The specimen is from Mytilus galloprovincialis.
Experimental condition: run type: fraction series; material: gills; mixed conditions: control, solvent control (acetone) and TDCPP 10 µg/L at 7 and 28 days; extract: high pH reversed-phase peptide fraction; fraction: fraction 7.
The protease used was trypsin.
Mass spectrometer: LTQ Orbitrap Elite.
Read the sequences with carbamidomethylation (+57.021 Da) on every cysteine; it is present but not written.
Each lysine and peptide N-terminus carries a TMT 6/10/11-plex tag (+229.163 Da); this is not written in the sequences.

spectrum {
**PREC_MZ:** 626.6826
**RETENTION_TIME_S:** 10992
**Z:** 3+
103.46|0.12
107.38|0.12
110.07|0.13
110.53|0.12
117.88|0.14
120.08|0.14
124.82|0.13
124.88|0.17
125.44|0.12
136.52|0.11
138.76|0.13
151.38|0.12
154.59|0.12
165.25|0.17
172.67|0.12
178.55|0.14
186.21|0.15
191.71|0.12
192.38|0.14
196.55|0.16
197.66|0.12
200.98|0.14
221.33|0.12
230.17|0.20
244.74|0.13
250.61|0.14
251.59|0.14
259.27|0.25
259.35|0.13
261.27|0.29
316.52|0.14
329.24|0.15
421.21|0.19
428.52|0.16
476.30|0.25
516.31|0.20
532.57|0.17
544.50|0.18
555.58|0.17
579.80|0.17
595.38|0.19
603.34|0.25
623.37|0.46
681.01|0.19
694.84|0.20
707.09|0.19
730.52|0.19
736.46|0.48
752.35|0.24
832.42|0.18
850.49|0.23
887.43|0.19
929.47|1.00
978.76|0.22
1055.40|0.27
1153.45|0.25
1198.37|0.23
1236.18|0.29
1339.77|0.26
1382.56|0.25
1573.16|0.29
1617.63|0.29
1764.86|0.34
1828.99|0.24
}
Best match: VFFLNVPNDSVIER (very strong, 99%)
Modifications: only the fixed ones; Elemental formula: C84[13C]4H137N20[15N]O24; Monoisotopic mass: 1877.0250 Da; Error: +0.5 ppm; Bonds covered: 9 of 13; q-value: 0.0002; From protein: Adenylate kinase (MGAL_10B092028, A0A8B6H7L7); Taxon: Mytilus galloprovincialis
Fragment matches:
929.47 y8
736.46 b4
623.37 b3
603.34 y5
476.30 b2
850.49 b5
516.31 y4
230.17 whole tag
595.38 a3
832.42 y7
329.24 b1
120.08 immonium F